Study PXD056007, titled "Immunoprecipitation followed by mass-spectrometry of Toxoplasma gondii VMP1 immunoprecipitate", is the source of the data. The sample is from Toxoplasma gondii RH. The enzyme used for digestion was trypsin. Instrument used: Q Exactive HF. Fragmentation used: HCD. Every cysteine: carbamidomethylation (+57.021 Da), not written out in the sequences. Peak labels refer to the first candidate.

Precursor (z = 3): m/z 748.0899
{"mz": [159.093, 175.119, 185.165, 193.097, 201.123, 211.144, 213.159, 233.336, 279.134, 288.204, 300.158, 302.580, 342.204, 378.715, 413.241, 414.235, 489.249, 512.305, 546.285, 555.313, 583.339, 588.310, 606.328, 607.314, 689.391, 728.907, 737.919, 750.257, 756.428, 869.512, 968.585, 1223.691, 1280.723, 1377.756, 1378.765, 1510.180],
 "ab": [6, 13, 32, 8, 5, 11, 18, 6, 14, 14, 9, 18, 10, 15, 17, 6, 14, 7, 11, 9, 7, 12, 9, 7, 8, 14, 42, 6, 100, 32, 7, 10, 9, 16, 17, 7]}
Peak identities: 175.119 y(1), 185.165 a(2), 201.123 int TV, 211.144 int IP, 213.159 b(2), 288.204 y(2), 300.158 int VEA, 342.204 b(3), 378.715 y(6)^2, 413.241 b(4), 512.305 b(5), 546.285 y(4), 555.313 y(10)-17^2, 583.339 b(6), 689.391 y(13)^2, 728.907 y(14)-18^2, 737.919 y(14)^2, 756.428 y(6), 869.512 y(7), 968.585 y(8), 1223.691 y(11), 1280.723 y(12), 1377.756 y(13), 1378.765 y(13) M+1
Hits:
1) LVEAVAANPPGPGTVIPLEELR	near certain
Calculated mass: 2241.2369 Da
Error: +4.9 ppm
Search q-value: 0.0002
Observed mass: 2241.248 Da
Residues the ladder does not order: L1-V2, A7-N8, P12-T14, P17-L18